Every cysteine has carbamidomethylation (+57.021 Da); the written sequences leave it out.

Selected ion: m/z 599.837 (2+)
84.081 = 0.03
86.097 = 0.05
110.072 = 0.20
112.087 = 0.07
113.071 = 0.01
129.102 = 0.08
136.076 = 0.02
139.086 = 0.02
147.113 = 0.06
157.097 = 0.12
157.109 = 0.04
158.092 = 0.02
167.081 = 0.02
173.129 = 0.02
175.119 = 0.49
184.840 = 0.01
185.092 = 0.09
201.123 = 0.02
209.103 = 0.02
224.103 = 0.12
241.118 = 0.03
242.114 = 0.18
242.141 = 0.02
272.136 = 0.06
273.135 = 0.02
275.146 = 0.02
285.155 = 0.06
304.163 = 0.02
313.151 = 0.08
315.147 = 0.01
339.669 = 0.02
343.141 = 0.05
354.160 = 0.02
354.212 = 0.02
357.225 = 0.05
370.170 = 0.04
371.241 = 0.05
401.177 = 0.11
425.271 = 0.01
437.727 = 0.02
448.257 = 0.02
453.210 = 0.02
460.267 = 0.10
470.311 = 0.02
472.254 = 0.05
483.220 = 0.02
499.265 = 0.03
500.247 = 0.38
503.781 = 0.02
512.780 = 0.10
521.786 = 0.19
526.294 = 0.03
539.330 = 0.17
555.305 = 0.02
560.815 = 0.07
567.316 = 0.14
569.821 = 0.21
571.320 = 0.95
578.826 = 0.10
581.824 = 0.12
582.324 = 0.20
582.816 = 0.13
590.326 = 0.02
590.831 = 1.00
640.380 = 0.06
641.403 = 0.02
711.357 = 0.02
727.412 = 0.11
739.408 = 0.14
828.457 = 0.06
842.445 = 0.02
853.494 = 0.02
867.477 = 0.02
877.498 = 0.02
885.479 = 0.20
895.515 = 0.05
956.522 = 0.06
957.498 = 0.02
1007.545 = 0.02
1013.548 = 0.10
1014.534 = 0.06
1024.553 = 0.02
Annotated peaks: 86.097 (immonium L/I); 112.087 (immonium R-NH3); 157.109 (y1-H2O); 158.092 (y1-NH3); 173.129 (a2); 175.119 (y1); 201.123 (b2); 304.163 (y2); 357.225 (b3); 401.177 (int(DRE)); 448.257 (b8^2+); 460.267 (y3); 470.311 (b4); 503.781 (b9-H2O^2+); 512.780 (b9^2+); 590.831 (precursor-H2O^2+); 711.357 (y6-H2O); 739.408 (b7); 842.445 (y7); 877.498 (b8-H2O); 895.515 (b8); 1007.545 (b9-NH3); 1024.553 (b9)
Match: SLRLPGDRER
Estimated probability: 99%
Modifications: none | Chemical formula: C49H87N19O16 | Monoisotopic mass: 1197.6578 Da | Cleavages seen: 6 of 9 | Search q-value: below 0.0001 | Neutral mass: 1197.659 Da

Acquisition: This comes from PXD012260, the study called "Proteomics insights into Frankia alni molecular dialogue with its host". The sample was prepared from Frankia alni ACN14a. Sample conditions: strain: ACN14a. The proteins were cleaved with trypsin. The instrument used was Q Exactive.